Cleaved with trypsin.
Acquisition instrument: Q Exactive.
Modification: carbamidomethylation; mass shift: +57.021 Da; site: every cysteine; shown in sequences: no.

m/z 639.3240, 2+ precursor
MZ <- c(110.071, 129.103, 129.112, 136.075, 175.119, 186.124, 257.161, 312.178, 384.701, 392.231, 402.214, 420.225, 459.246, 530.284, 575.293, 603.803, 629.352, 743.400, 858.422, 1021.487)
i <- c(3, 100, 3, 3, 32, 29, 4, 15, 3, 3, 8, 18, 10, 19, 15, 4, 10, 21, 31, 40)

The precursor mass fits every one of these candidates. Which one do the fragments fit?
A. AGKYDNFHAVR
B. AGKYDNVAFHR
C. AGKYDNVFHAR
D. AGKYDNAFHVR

(B)

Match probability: 99%
Annotation: 110.07 immonium H; 129.11 immonium R; 136.08 immonium Y; 175.12 y1; 186.12 internal GK; 257.16 b3; 312.18 y2; 392.23 a4; 402.21 b4-H2O; 420.23 b4; 459.25 y3; 530.28 y4; 575.29 y9²⁺; 603.80 y10²⁺; 629.35 y5; 743.40 y6; 858.42 y7; 1021.49 y8